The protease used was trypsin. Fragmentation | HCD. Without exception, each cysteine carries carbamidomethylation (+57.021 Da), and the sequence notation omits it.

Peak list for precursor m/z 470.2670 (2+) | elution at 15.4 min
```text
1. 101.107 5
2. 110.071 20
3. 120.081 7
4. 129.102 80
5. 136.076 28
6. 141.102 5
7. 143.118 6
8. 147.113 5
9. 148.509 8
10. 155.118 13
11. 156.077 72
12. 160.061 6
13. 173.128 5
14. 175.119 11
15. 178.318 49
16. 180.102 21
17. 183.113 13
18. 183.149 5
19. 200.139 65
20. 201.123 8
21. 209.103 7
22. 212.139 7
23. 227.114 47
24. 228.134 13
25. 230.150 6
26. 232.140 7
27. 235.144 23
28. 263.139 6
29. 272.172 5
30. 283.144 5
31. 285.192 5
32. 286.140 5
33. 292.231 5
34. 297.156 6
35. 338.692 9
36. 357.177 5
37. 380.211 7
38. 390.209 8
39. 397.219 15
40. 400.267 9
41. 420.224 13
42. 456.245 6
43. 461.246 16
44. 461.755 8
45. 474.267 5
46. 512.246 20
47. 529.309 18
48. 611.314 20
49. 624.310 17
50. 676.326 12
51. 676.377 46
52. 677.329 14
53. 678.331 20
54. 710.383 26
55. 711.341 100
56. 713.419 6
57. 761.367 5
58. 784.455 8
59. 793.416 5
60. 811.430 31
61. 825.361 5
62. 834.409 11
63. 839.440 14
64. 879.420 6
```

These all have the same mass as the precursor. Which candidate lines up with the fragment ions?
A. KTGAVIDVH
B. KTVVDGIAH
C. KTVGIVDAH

Pick B, KTVVDGIAH. b and y ions matched to peaks: 5 for A, 10 for B and 8 for C.

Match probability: 0.99
Labelled peaks: y1 at 156.077, y2 at 227.114, y8 at 811.430, y7 at 710.383, y5 at 512.246, immonium H at 110.071, y6 at 611.314, y4 at 397.219, p-NH3^2 at 461.755, b8 at 784.455, y2-H2O at 209.103, b2-H2O at 212.139, b2 at 230.150, b7 at 713.419, y6-H2O^2 at 297.156, internal-DGIA at 357.177, y8-H2O at 793.416, a1 at 101.107, internal-DGI at 286.140